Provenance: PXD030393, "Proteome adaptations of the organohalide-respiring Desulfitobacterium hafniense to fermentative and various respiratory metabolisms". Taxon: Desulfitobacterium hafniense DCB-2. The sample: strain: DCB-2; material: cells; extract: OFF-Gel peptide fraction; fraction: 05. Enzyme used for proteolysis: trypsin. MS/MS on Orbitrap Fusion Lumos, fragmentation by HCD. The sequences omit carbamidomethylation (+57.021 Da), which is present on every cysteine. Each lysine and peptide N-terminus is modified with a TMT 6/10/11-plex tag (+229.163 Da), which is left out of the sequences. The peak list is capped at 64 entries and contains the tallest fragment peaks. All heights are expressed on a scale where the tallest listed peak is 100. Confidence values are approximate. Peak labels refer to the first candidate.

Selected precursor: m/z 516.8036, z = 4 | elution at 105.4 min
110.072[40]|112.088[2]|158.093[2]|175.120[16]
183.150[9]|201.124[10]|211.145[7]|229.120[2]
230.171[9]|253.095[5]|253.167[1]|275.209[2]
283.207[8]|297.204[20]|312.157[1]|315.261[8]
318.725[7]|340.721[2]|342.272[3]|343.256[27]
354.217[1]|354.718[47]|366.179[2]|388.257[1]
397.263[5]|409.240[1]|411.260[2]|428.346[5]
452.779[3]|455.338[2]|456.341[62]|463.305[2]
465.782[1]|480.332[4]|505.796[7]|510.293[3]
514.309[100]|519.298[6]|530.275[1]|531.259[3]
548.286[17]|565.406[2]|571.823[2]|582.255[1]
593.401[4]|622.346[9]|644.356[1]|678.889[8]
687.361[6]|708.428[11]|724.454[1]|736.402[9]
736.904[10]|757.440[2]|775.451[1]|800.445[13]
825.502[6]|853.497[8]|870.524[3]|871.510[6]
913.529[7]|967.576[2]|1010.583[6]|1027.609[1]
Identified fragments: [(175.120, "y1 +R"), (548.286, "y4 +PFE"), (409.240, "y6 2+ +IR"), (465.782, "y7 2+ +L"), (1027.609, "y8 +P"), (514.309, "y8 2+"), (571.823, "y9 2+ +D"), (622.346, "y10 2+ +T"), (678.889, "y11 2+ +I"), (736.402, "y12 2+ +D"), (343.256, "b1 +I"), (456.341, "b2 +L"), (593.401, "b3 +H"), (297.204, "b3 2+"), (708.428, "b4 +D"), (354.718, "b4 2+"), (411.260, "b5 2+ +I"), (519.298, "b7 2+ +TD"), (158.093, "y1-NH3"), (530.275, "y4-H2O"), (531.259, "y4-NH3"), (687.361, "y5-NH3"), (800.445, "y6-NH3"), (913.529, "y7-NH3"), (1010.583, "y8-NH3"), (505.796, "y8-NH3 2+"), (452.779, "b6-H2O 2+"), (510.293, "b7-H2O 2+"), (315.261, "a1"), (428.346, "a2"), (565.406, "a3"), (183.150, "internal PL-CO"), (201.124, "internal DI-CO"), (211.145, "internal PL"), (229.120, "internal DI"), (253.095, "internal HD"), (366.179, "internal LHD"), (480.332, "internal PLIR"), (724.454, "internal PLIRPF"), (110.072, "H immonium"), (112.088, "R-NH3 immonium"), (230.171, "cleaved tag"), (736.904, "y12 2+ iso1")]
Matches:
#1 ILHDITDPLIRPFER, 99%
Bond coverage: 11 of 14
Taxon: Desulfitobacterium hafniense
Measured neutral mass: 2063.185 Da
Residues the ladder does not order: I10-R11, P12-E14